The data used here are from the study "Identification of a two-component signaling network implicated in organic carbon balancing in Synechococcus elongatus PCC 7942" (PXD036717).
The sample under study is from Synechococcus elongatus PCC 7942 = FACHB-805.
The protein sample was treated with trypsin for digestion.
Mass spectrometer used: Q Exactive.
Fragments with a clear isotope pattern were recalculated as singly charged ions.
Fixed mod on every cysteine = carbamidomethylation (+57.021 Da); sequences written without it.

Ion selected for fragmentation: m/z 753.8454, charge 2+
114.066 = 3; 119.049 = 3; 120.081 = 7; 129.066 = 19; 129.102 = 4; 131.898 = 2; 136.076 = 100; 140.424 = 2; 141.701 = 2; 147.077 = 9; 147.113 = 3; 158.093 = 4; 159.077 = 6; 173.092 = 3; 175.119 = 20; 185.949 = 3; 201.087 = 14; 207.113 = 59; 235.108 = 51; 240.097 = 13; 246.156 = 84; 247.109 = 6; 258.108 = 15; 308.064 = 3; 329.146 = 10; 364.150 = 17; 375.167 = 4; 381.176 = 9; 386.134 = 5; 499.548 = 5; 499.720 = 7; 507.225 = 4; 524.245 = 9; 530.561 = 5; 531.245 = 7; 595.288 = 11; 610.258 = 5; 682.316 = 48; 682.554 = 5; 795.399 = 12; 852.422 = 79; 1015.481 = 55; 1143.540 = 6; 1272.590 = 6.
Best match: YAEQYGLSAYDAR
Confidence: confident, 99%
Not ruled out: -
Modifications: none; Molecular formula: C67H95N17O23; Theoretical neutral mass: 1505.6787 Da; Bonds covered: 10 of 12; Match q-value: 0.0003; Precursor neutral mass: 1505.676 Da
Ions assigned: {"immonium Y": 136.076, "y2": 246.156, "y8": 852.422, "a2": 207.113, "y9": 1015.481, "b2": 235.108, "y6": 682.316, "y1": 175.119, "b3": 364.150, "int EQ": 258.108, "int AE": 201.087, "int EQ-H2O": 240.097, "y7": 795.399, "y5": 595.288, "int AEQ": 329.146, "y4": 524.245, "y10": 1143.540, "int SA": 159.077, "y11": 1272.590, "y4-NH3": 507.225, "y1-NH3": 158.093, "int AE-CO": 173.092}